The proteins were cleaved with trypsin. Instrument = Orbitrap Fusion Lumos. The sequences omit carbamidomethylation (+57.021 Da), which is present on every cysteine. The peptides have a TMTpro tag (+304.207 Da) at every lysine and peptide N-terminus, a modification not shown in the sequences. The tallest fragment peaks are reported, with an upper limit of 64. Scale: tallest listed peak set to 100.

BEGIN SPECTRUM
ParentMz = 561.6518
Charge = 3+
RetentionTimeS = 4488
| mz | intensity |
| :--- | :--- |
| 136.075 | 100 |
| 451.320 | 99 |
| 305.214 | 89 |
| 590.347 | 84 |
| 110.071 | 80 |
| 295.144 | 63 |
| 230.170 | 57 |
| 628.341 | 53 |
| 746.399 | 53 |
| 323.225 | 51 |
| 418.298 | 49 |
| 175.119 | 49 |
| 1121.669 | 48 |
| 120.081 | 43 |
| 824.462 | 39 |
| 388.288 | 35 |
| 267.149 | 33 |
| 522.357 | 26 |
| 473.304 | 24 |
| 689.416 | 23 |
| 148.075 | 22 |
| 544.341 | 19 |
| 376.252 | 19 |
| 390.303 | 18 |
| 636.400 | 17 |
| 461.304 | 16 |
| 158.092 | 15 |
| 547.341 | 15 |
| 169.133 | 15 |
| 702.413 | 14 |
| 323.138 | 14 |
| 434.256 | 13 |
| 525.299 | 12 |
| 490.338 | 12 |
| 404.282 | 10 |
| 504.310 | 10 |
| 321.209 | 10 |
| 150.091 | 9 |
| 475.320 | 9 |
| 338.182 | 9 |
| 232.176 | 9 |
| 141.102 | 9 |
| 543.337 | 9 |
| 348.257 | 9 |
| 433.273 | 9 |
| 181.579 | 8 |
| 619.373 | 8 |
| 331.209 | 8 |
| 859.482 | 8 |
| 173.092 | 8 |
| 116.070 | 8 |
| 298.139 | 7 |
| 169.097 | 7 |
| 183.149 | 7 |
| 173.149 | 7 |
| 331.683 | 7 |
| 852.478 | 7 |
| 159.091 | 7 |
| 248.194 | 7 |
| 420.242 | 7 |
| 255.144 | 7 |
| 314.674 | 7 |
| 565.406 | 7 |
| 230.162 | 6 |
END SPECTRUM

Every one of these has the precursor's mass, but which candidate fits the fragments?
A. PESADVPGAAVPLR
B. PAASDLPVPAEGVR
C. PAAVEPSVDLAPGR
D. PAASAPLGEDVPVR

B: PAASDLPVPAEGVR. b and y ions matched: 1 for A, 9 for B, 5 for C and 4 for D.

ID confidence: high, 99%
Identified fragments: 175.12 [y1 +R]; 331.21 [y3 +GV]; 628.34 [y6 +PAE]; 314.67 [y6²⁺]; 824.46 [y8 +PV]; 473.30 [b2 +PA]; 544.34 [b3 +A]; 746.40 [b5 +SD]; 859.48 [b6 +L]; 158.09 [y1-NH3]; 305.21 [cleaved tag]